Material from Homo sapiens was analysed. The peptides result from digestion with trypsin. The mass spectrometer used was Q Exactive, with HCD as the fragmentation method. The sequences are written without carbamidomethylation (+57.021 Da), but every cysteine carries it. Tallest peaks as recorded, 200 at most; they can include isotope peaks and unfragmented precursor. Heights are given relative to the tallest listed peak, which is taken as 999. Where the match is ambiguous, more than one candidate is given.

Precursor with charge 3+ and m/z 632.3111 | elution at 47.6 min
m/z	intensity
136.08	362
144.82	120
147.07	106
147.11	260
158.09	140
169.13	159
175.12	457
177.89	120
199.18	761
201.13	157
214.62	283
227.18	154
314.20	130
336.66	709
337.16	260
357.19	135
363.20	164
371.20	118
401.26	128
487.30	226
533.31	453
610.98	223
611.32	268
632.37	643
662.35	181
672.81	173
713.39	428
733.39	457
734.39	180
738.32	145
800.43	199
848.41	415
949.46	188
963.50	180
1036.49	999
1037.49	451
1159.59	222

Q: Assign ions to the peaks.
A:
mz,ion
136.08,immonium Y
158.09,y1-NH3
175.12,y1
214.62,b3²⁺
336.66,b5²⁺
337.16,b5²⁺ 13C
487.30,y4
610.98,parent-CH4SO³⁺
611.32,parent-CH4SO³⁺ 13C
713.39,y6
800.43,y7
963.50,y8

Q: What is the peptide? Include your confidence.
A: RRDEDM[+15.9949]LYSPELAQR (prob. 99%)

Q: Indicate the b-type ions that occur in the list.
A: b3 and b5.